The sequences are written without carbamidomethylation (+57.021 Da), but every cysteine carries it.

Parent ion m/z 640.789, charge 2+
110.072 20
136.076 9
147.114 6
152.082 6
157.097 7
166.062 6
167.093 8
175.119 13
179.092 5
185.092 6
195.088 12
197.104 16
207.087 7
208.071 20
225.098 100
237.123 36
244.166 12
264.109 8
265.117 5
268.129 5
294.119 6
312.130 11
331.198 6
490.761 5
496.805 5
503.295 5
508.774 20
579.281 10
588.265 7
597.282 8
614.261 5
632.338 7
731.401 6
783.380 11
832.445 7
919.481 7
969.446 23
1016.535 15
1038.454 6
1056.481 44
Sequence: SHSGEYTCIAR
Confidence: 99%
Matched intensity: 51% | Backbone bonds with an ion: 4 of 10 | Observed mass: 1279.563 Da | Residues whose order the peaks leave open: S1-H2, G4-E5, Y6-A10
Ion assignments:
| m/z | ion |
|---|---|
| 110.072 | immonium H |
| 136.076 | immonium Y |
| 175.119 | y1 |
| 197.104 | a2 |
| 207.087 | b2-H2O |
| 225.098 | b2 |
| 294.119 | b3-H2O |
| 312.130 | b3 |
| 588.265 | y10-H2O(2+) |
| 783.380 | y6 |
| 969.446 | y8 |
| 1056.481 | y9 |
Apparently also in the isolation window: TYPSTVEEAKR, 2+, precursor 640.83. Ions: b2 265.117, y4 503.295, y5 632.338, y6 731.401, y8 919.481, y9 1016.535

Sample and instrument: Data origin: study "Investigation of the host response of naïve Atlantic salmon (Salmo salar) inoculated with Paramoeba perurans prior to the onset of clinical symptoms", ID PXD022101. Sample organism: Salmo salar. Sample details: material: blood serum. Protease used: trypsin. The spectra come from Q Exactive, and fragmentation was by HCD.